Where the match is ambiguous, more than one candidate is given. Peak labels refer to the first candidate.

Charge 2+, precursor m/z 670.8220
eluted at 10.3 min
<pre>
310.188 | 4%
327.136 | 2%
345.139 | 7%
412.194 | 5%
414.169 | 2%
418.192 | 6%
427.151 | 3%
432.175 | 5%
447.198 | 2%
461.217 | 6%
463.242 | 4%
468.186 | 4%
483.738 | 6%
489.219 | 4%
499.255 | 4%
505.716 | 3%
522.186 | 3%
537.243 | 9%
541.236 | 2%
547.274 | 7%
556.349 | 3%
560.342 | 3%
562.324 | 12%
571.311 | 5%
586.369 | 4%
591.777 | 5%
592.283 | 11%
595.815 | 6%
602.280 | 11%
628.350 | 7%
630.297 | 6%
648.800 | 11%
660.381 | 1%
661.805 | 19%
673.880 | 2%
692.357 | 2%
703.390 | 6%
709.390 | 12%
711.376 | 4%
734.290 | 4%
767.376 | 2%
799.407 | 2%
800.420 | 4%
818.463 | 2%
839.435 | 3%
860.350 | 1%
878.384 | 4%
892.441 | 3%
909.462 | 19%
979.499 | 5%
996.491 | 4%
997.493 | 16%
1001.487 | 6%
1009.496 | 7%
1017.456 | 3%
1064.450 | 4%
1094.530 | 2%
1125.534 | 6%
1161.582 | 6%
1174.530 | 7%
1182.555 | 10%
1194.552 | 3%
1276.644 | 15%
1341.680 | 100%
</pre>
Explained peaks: 463.242 [y3], 562.324 [y4], 709.390 [y5], 909.462 [y7], 996.491 [y8], 1125.534 [y9], 1182.555 [y10], 591.777 [y10 2+], 345.139 [b3], 432.175 [b4], 878.384 [b8], 692.357 [y5-NH3], 892.441 [y7-NH3], 327.136 [b3-H2O], 414.169 [b4-H2O], 661.805 [prec-H2O 2+]
Proposed peptide: (cam)-TGESAEFVC(cam)KR
Match probability: 85%
Also possible: none of these (15%)
Modified residues: carbamidomethylation on the N-terminus and carbamidomethylation on C9
Chemical formula: C55H89N17O20S
Precursor error: +7.7 ppm
Matched intensity: 25%
Backbone bonds with an ion: 7 of 10
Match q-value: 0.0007
Protein: Complement factor H-related protein 1 (CFHR1, Q03591)
Residues: 292-302
Protein's organism: Homo sapiens
Measured neutral mass: 1339.629 Da

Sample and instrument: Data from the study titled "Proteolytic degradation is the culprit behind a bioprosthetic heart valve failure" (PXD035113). organism=Homo sapiens. Cleavage enzyme: trypsin. Which instrument? maXis.